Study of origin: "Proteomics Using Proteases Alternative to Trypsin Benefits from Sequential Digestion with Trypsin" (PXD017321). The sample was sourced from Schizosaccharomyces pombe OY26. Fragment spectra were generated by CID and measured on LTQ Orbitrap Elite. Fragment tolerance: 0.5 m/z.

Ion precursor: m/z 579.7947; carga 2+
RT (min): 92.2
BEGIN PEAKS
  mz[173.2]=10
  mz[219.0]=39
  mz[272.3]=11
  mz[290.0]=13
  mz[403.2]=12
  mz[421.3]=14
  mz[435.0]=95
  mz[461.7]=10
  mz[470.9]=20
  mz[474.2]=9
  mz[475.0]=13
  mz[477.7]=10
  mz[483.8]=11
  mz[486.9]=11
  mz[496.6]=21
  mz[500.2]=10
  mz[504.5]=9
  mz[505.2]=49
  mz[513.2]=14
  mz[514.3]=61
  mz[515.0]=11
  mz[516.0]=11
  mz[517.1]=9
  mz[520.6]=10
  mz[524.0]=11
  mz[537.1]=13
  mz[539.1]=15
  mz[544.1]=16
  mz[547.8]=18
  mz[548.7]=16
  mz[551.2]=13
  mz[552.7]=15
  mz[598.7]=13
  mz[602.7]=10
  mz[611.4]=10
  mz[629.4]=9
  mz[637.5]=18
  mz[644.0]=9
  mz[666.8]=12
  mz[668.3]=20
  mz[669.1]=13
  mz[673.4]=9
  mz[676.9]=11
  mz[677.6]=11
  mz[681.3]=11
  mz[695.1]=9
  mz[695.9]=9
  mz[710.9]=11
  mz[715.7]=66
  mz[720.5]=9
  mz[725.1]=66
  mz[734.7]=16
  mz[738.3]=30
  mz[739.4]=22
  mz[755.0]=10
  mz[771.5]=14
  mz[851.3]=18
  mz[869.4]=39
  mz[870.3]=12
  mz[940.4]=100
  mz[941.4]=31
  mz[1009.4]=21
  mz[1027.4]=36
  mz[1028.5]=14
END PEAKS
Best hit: DASIHLTMASI (confidence 0.99)
PTMs: none | Formula: C49H83N13O17S | Monoisotopic mass: 1157.5751 Da | Intensity explained: 35% | Cleavages seen: 5 of 10 | Precursor neutral mass: 1157.575 Da | Order not shown by the fragments: D1-A2, S3-T7
Peak annotations: {"y2": 219.0, "y3": 290.0, "y4-18": 403.2, "y4": 421.3, "y9^2+": 486.9, "b10^2+": 514.3, "b7": 738.3, "b8-18": 851.3, "b8": 869.4, "b8 M+1": 870.3, "b9": 940.4, "b9 M+1": 941.4, "b10-18": 1009.4, "b10": 1027.4, "b10 M+1": 1028.5}